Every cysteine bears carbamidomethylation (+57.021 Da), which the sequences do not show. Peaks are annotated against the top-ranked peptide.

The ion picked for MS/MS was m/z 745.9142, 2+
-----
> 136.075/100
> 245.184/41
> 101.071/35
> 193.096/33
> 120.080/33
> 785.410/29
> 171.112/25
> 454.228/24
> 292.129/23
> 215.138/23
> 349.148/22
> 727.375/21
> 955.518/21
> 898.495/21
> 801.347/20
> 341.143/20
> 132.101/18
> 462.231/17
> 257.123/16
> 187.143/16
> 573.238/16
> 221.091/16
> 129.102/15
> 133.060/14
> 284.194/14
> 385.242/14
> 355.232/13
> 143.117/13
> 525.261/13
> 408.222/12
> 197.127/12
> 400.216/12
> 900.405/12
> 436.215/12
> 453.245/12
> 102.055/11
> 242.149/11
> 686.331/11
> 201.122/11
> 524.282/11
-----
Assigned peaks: 101.071 (imm(Q)); 132.101 (y1+); 136.075 (imm(Y)); 143.117 (a2+); 171.112 (b2+); 245.184 (y2+); 284.194 (b3+); 349.148 (internal-GYQ); 355.232 (y3-H2O+); 385.242 (b4+); 462.231 (internal-QIGY); 785.410 (b9+); 898.495 (b10+); 955.518 (b11+)
Possible peptides:
1) VAITGASGQIGYQLL - 99%
Mods: none | Precursor mass error: -0.1 ppm | Cleavages seen: 8 of 14 | From protein: Probable malate dehydrogenase 2, mitochondrial (mdhB, Q54D04) | Location: 27-41 | Neutral mass: 1489.814 Da | Cleavage: one end was not made by the enzyme | Order not fixed by the main ion series: V1-A2, G5-Q9, Y12-Q13

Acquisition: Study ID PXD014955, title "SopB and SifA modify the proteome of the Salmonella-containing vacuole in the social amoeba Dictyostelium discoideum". Organisms in this study: Dictyostelium discoideum and Salmonella enterica subsp. enterica serovar Typhimurium str. 14028S. Sample conditions: fraction: gel slice 7. Cleaved with trypsin. Instrument: Q Exactive; fragmentation: HCD.